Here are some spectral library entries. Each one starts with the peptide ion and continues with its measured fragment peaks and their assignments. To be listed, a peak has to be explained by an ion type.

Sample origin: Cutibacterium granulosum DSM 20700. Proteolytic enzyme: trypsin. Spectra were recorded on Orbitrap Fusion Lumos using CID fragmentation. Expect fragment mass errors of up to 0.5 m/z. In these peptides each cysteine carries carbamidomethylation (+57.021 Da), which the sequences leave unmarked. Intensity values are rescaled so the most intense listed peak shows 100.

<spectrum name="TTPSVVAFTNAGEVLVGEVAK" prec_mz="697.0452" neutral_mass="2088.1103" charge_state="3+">
<peak_mz>446.29 468.25 486.23 503.31 504.28 585.31 602.36 603.39 639.26 643.90 656.27 688.06 715.43 716.45 744.69 753.23 802.75 803.55 804.46 814.48 822.69 943.99 1000.67</peak_mz>
<h>46 10 11 100 22 22 65 22 8 49 10 23 33 20 37 21 12 17 11 13 14 19 16</h>
<assignment>"y4" "b5-H2O" "b5" "y5" "y5 isotope" "b6" "y6" "y6 isotope" "b7-NH3" "y13^2" "b7" "b14^2" "y7" "y7 isotope" "b15^2" "y15^2" "y16^2" "b8" "b8 isotope" "y8" "b17^2" "y19^2" "y10"</assignment>
</spectrum>
How sure: 99%

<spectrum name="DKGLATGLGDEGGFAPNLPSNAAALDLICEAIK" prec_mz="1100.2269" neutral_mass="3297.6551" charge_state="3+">
<peak_mz>620.32 733.45 756.59 793.79 846.55 850.45 857.72 928.60 955.83 961.57 962.59 991.34 1074.69 1075.67 1145.73 1146.73 1216.76 1217.79 1287.76 1318.74 1319.67 1357.46 1371.67 1389.79 1390.79 1408.08 1585.95 1586.95 1714.01 1910.09 1911.16</peak_mz>
<h>25 24 19 27 19 20 25 16 79 58 24 27 34 17 35 30 44 25 10 23 15 15 9 100 53 9 92 73 23 10 9</h>
<assignment>"y5" "y6" "b8" "y15^2" "y7" "y16^2" "b18^2" "b10" "y18^2" "y8" "y8 isotope" "y19^2" "y9" "y9 isotope" "y10" "y10 isotope" "y11" "y11 isotope" "y12" "b14" "b14 isotope" "y27^2" "b15-H2O" "b15" "b15 isotope" "y28^2" "y15" "y15 isotope" "b18" "y18" "y18 isotope"</assignment>
</spectrum>
How sure: 99%